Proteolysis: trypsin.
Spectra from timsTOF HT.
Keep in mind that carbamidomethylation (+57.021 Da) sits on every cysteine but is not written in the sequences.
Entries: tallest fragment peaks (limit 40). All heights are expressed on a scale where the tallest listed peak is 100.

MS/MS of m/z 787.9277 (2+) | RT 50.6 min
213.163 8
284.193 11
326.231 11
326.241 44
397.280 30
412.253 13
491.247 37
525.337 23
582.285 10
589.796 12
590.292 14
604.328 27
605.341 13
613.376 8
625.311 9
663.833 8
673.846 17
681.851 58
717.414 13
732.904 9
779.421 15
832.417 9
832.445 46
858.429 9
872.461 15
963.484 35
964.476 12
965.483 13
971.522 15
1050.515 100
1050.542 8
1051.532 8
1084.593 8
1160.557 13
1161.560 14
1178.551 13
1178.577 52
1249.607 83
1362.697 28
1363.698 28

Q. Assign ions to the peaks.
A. 491.247 -> y4, 604.328 -> y5 +L, 717.414 -> y6 +L, 832.445 -> y7 +D, 963.484 -> y8 +M, 1050.515 -> y9 +S, 1178.577 -> y10 +Q, 589.796 -> y10^2+, 1249.607 -> y11 +A, 625.311 -> y11^2+, 1362.697 -> y12 +L, 681.851 -> y12^2+, 213.163 -> b2 +IV, 326.241 -> b3 +L, 397.280 -> b4 +A, 525.337 -> b5 +Q, 858.429 -> b8 +SMD, 971.522 -> b9 +L, 1084.593 -> b10 +L, 1160.557 -> y10-18, 1161.560 -> y10-17, 779.421 -> p-17^2+, 412.253 -> int VLAQ, 1363.698 -> y12 13C

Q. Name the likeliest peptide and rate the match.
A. IVLAQSMDLLSQEK
Probability correct: 99%

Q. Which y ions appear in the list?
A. y4, y5, y6, y7, y8, y9, y10, y11 and y12.